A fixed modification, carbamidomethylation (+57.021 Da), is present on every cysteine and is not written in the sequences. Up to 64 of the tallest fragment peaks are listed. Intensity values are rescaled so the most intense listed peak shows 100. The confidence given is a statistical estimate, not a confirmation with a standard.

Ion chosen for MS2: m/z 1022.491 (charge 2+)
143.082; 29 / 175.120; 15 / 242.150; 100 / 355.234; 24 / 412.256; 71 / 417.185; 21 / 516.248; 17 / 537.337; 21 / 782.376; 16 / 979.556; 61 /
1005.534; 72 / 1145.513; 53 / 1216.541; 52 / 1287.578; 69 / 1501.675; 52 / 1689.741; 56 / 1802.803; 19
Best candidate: [+43.0058]-VVIGMDVAASEFYNDKDK
Confidence in the match: fairly confident, 85%
Also possible: -
Modified residues: carbamylation on the N-terminus
Monoisotopic mass: 2042.9619 Da
Share of listed intensity explained: 72%
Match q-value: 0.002
Order not shown by the fragments: D6-V7, S10-F12, Y13-K18
Marked peaks:
143.082; 29 [b1+] / 175.120; 15 [n/a] / 242.150; 100 [b2+] / 355.234; 24 [b3+] / 412.256; 71 [b4+] / 417.185; 21 [n/a] / 516.248; 17 [n/a] / 537.337; 21 [n/a] / 782.376; 16 [y6+] / 979.556; 61 [n/a] /
1005.534; 72 [n/a] / 1145.513; 53 [y9+] / 1216.541; 52 [y10+] / 1287.578; 69 [y11+] / 1501.675; 52 [y13+] / 1689.741; 56 [y15+] / 1802.803; 19 [y16+]

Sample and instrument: Digestion enzyme: trypsin. Tandem mass spectra were obtained on Q Exactive.